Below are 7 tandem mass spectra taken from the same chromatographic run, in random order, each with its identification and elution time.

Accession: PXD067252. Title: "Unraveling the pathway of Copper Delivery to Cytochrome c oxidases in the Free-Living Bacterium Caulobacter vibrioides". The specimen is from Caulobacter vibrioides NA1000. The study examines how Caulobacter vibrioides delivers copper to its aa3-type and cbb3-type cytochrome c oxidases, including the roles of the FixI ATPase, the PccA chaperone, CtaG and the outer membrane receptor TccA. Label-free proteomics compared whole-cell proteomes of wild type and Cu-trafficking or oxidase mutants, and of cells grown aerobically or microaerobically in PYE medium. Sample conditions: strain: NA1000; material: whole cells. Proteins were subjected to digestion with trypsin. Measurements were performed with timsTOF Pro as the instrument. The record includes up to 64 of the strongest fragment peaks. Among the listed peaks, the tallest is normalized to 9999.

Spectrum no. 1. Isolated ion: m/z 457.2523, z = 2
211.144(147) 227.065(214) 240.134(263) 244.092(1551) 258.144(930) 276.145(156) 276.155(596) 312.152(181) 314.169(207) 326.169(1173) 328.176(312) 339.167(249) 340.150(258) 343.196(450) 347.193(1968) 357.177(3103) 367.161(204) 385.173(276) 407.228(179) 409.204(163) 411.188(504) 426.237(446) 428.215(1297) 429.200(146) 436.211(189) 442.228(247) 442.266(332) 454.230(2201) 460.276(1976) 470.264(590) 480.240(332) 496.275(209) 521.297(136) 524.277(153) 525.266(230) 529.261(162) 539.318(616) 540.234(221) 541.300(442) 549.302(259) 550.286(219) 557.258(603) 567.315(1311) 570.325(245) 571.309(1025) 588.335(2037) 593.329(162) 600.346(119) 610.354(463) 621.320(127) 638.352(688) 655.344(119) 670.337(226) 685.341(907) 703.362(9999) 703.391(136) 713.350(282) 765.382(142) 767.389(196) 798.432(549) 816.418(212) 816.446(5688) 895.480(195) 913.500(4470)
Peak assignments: 211.144 = b_2, 244.092 = int. DQ, 258.144 = y_2-H2O, 276.155 = y_2, 314.169 = int. LAE, 326.169 = b_3, 347.193 = y_3, 357.177 = int. IDQ, 426.237 = a_4, 428.215 = int. DQLA, 442.228 = int. QLAE, 442.266 = y_4-H2O, 454.230 = b_4, 460.276 = y_4, 470.264 = int. IDQL, 539.318 = a_5, 549.302 = b_5-H2O, 550.286 = b_5-NH3, 567.315 = b_5, 570.325 = y_5-H2O, 571.309 = y_5-NH3, 588.335 = y_5, 610.354 = a_6, 621.320 = b_6-NH3, 638.352 = b_6, 703.362 = y_6, 767.389 = b_7, 798.432 = y_7-H2O, 816.446 = y_7, 913.500 = precursor
Peptide: PIDQLAEK
Estimated confidence: confident
Other possibilities: none close
RT: 31.1 min

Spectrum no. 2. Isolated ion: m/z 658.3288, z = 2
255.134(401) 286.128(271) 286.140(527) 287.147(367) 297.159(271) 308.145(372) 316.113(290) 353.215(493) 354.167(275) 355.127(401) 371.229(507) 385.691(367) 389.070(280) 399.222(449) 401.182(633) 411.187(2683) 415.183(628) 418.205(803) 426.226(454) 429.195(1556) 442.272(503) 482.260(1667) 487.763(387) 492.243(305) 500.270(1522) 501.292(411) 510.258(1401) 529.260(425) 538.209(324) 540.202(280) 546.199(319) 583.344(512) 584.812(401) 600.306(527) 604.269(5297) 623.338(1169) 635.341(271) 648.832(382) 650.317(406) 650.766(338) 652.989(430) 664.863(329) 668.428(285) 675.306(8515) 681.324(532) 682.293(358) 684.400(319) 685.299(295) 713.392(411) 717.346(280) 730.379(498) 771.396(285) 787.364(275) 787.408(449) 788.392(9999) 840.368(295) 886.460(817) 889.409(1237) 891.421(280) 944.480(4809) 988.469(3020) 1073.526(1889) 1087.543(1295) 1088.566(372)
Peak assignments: 286.140 = int. EGV, 316.113 = int. EGQ[+0.9840], 354.167 = b_3-H2O, 385.691 = y_8-H2O^2, 399.222 = int. LEGV, 401.182 = y_4-NH3, 411.187 = b_4-H2O, 418.205 = y_4, 429.195 = b_4, 510.258 = b_5-H2O, 604.269 = y_6, 623.338 = b_6-H2O, 675.306 = y_7, 788.392 = y_8, 944.480 = y_10, 1073.526 = y_11
Peptide: ELEGVLAGEGQ[+0.9840]GR
Estimated confidence: probable
Other possibilities: none close
RT: 30.0 min

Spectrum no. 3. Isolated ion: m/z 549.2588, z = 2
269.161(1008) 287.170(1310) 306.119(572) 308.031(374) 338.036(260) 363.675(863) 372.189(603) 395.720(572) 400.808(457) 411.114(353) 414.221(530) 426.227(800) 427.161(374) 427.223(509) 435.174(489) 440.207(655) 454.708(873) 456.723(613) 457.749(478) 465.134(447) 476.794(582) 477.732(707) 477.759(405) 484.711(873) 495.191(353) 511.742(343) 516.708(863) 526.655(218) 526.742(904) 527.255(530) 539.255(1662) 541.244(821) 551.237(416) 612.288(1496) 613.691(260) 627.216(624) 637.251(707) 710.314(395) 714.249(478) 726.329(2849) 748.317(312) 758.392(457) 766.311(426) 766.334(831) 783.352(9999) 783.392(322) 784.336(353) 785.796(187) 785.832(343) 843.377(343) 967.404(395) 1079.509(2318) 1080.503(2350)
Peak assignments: 372.189 = b_5, 426.227 = y_3, 440.207 = y_8-NH3^2, 511.742 = y_10-H2O^2, 539.255 = b_7-H2O, 541.244 = y_4, 612.288 = y_5, 726.329 = y_6, 783.352 = y_7
Peptide: GSGIGNAN[+0.9840]HNR
Estimated confidence: probable
Other possibilities: GSGIGNANHN[+0.9840]R (unlikely)
RT: 10.5 min

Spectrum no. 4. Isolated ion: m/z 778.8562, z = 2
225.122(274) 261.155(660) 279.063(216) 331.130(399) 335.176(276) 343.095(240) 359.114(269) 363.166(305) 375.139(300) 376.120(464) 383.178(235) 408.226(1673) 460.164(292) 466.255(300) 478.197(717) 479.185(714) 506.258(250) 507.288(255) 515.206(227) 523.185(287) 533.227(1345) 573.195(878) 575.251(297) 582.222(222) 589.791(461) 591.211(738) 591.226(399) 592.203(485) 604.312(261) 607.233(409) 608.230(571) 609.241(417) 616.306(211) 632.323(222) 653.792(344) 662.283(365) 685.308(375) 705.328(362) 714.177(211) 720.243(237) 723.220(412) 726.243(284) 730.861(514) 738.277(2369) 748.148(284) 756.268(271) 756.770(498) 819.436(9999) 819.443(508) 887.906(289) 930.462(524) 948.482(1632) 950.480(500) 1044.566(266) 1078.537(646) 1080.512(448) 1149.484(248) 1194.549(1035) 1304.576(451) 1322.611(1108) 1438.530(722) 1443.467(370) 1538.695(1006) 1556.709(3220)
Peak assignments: 261.155 = y_3, 335.176 = a_3, 363.166 = b_3, 376.120 = int. DMQ[+0.9840], 408.226 = y_4, 478.197 = b_4, 507.288 = y_5, 591.226 = b_5-H2O, 592.203 = b_5-NH3, 604.312 = y_6-NH3, 609.241 = b_5, 616.306 = int. PTNVFG, 705.328 = y_13^2, 738.277 = b_6, 819.436 = y_8, 930.462 = y_9-H2O, 948.482 = y_9, 1149.484 = b_10, 1194.549 = y_11, 1304.576 = y_12-H2O, 1322.611 = y_12, 1556.709 = precursor
Peptide: FSQDMQ[+0.9840]PTNVFGGK
Estimated confidence: confident
Other possibilities: none close
RT: 35.4 min

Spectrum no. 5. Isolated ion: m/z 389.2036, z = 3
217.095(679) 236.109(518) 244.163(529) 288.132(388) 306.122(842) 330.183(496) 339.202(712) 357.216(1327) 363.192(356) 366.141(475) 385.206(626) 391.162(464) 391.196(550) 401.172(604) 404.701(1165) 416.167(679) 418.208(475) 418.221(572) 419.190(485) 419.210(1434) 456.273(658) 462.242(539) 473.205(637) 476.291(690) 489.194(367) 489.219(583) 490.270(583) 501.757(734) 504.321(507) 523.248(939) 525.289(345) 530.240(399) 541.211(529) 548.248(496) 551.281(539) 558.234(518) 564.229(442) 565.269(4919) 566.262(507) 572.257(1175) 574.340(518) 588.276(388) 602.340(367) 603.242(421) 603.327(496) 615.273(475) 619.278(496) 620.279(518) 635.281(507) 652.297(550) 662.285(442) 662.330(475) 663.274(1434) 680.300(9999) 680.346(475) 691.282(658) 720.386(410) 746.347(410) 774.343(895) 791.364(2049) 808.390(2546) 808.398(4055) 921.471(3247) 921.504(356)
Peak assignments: 357.216 = int. IKD, 391.162 = int. FNE, 391.196 = int. KDF, 401.172 = y_3-NH3, 404.701 = y_6^2, 418.208 = y_3, 548.248 = y_4-NH3, 565.269 = y_4, 662.285 = y_5-H2O, 663.274 = y_5-NH3, 680.300 = y_5, 791.364 = y_6-NH3, 808.398 = y_6, 921.471 = y_7
Peptide: FPIKDFNER
Estimated confidence: confident
Other possibilities: none close
RT: 34.1 min

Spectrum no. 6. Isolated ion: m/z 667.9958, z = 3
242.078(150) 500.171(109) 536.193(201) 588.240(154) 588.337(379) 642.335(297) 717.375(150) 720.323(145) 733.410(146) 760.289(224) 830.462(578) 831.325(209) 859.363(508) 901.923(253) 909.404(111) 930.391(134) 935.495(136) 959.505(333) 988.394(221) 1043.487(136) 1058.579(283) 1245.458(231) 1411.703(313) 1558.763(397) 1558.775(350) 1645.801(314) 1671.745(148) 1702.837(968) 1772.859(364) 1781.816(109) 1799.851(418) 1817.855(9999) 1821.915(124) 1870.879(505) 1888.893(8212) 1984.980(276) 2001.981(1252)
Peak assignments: 588.337 = y_5, 717.375 = y_6, 720.323 = b_7, 830.462 = y_7, 959.505 = y_8, 1043.487 = b_10, 1058.579 = y_9, 1411.703 = y_12, 1558.775 = y_13, 1645.801 = y_14, 1671.745 = b_15, 1702.837 = y_15, 1799.851 = y_16-H2O, 1817.855 = y_16, 1870.879 = y_17-H2O, 1888.893 = y_17, 2001.981 = precursor
Peptide: IAN[+0.9840]GSFESHVELEQELAK
Estimated confidence: probable
Other possibilities: none close
RT: 35.2 min

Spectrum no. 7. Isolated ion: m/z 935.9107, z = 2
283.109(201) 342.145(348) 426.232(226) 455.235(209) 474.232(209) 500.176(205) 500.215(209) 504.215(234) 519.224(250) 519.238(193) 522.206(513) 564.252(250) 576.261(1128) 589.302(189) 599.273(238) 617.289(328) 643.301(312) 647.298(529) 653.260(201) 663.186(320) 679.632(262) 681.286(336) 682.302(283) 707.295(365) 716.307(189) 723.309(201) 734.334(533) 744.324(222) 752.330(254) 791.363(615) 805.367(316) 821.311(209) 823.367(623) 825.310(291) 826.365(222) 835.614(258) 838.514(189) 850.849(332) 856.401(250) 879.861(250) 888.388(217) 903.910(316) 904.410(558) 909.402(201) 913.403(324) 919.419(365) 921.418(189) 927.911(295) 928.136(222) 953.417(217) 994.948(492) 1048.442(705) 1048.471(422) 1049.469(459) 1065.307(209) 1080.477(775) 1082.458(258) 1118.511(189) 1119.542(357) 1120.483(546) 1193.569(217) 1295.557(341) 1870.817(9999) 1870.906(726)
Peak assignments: 500.215 = b_5-H2O, 576.261 = y_6, 617.289 = b_6-CH4SO, 647.298 = y_7, 681.286 = b_6, 716.307 = y_8-H2O, 734.334 = y_8, 752.330 = b_7, 791.363 = y_9, 805.367 = b_8-H2O, 823.367 = b_8, 850.849 = y_17^2, 903.910 = precursor-CH4SO^2, 904.410 = precursor-CH4SO^2 M+1, 919.419 = y_10, 1048.442 = y_11, 1080.477 = b_10, 1120.483 = b_11-NH3, 1295.557 = b_13, 1870.817 = precursor
Peptide: LGEAM[+15.9949]YAAQ[+0.9840]QGSAEGGDAK
Estimated confidence: probable
Other possibilities: LGEAM[+15.9949]YAAQQ[+0.9840]GSAEGGDAK (unlikely)
RT: 21.1 min